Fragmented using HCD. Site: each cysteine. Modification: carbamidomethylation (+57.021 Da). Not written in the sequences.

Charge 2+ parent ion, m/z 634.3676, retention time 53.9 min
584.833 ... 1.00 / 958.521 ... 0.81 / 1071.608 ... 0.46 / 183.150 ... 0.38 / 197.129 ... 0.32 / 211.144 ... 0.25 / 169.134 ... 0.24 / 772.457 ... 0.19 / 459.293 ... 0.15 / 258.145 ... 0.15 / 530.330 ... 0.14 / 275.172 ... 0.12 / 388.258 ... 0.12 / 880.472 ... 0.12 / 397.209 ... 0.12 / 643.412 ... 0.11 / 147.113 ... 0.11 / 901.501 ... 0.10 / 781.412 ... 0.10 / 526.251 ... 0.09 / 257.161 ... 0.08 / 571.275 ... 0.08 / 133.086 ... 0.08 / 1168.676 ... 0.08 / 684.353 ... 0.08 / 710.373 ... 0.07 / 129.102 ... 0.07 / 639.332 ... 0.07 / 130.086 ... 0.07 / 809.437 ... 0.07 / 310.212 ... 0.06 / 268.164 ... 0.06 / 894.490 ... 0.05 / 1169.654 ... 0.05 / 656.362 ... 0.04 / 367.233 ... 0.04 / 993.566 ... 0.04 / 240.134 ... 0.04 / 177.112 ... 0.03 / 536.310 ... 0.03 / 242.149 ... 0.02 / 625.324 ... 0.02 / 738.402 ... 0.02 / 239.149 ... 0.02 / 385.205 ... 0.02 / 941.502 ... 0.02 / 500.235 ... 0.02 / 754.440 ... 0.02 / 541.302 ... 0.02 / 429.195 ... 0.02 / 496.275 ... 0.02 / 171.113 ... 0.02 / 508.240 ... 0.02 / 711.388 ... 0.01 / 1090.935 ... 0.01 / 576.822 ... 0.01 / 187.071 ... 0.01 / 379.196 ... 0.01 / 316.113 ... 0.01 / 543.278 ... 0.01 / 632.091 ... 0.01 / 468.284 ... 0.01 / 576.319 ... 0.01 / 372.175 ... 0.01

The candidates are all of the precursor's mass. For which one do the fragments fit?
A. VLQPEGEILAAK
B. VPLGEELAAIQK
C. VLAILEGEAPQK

Pick B, VPLGEELAAIQK.

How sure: 99%
Ions assigned:
ion	m/z
y1-H2O+	129.102
y1-NH3+	130.086
y1+	147.113
a2+	169.134
internal LG	171.113
internal PL-CO	183.150
internal GE	187.071
b2+	197.129
internal PL	211.144
internal IQ	242.149
y2-H2O+	257.161
y2-NH3+	258.145
internal PLG	268.164
y2+	275.172
b3+	310.212
internal GEE	316.113
b4+	367.233
internal EEL	372.175
y3+	388.258
internal PLGE	397.209
internal LGEE	429.195
y4+	459.293
a5+	468.284
b5+	496.275
internal PLGEE	526.251
y5+	530.330
y10++	536.310
y11-NH3++	576.319
y11-NH3++ isotope	576.822
y11++	584.833
b6+	625.324
internal PLGEEL	639.332
y6+	643.412
b7+	738.402
y7-H2O+	754.440
y7+	772.457
b8+	809.437
b9+	880.472
y8+	901.501
y9-NH3+	941.502
y9+	958.521
b10+	993.566
y10+	1071.608
y11+	1168.676